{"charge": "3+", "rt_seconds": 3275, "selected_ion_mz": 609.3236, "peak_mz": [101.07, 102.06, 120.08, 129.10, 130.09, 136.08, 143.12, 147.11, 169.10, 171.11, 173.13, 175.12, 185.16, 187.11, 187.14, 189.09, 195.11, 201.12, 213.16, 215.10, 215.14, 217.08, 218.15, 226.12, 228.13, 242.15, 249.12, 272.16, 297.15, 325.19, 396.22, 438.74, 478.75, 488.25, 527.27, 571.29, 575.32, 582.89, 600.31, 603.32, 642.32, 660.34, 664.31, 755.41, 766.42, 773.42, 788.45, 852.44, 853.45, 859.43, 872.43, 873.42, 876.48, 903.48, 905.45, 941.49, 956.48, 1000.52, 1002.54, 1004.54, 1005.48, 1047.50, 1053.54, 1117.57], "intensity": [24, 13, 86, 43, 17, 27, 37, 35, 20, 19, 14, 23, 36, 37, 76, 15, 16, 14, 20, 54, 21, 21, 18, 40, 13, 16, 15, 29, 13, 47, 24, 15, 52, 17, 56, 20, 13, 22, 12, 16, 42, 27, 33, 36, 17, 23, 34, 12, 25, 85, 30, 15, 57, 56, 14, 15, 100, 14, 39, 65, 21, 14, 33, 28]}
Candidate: APQVYTIPPPK(+27.99)EQMAK
Certainty: probable
Modified residues: formylation on K11; Error: +2.5 ppm; Explained intensity: 42%; Backbone bonds with an ion: 9 of 15; Measured neutral mass: 1824.949 Da
Assignments: 101.07 imm(Q), 102.06 imm(E), 129.10 y_1-H2O+, 130.09 y_1-NH3+, 136.08 imm(Y), 147.11 y_1+, 169.10 b_2+, 201.12 y_2-NH3+, 218.15 y_2+, 297.15 b_3+, 325.19 internal PQV, 396.22 b_4+, 478.75 y_8++, 488.25 internal PQVY, 527.27 y_9++, 603.32 precursor-H2O+++, 642.32 b_6-H2O+, 660.34 b_6+, 755.41 b_7-H2O+, 773.42 b_7+, 853.45 b_8-NH3+, 859.43 y_7+, 956.48 y_8+, 1053.54 y_9+

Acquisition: Species: Vibrio cholerae O1 biovar El Tor str. N16961. Experimental condition: material: cell lysate immunoprecipitate; genotype: wild type with SPA-tagged vcdP over-expression plasmid; treatment: anti-FLAG pull-down; medium: LB; time: mid-log phase. The proteins were cleaved with trypsin. Instrument and fragmentation method: Q Exactive Plus, HCD.